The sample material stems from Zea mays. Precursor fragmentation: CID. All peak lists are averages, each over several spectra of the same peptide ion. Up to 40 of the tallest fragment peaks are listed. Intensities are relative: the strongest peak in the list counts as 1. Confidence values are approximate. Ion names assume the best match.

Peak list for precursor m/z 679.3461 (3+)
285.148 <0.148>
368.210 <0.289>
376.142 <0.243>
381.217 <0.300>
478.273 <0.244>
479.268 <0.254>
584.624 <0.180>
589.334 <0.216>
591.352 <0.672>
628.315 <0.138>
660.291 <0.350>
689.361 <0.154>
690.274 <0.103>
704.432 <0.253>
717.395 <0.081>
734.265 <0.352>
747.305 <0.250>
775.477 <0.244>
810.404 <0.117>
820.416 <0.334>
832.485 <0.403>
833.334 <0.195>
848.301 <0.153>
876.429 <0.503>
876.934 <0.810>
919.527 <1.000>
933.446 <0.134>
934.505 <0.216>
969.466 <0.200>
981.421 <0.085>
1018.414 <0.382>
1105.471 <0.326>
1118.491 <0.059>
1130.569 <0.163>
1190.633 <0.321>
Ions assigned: 381.22: y3 +HPK, 478.27: y4 +P, 591.35: y5 +L, 704.43: y6 +L, 775.48: y7 +A, 832.49: y8 +G, 919.53: y9 +S, 1190.63: y12 +GDV, 876.43: y16(2+), 584.62: y16(3+), 933.45: y17(2+) +N, 285.15: b3 +VAN, 660.29: b6 +PDY, 1018.41: b9 +WGD, 376.14: internal-PDY, 734.27: internal-PDYWGD, 876.93: y16(2+) isotope
Sequences that fit:
  VANPDYWGDVSGALLPHPK (confidence 0.99)
Mods: none
Share of listed intensity explained: 66%
Bonds covered: 12 of 18
Order not shown by the fragments: V1-A2, P4-Y6, G8-D9, H17-K19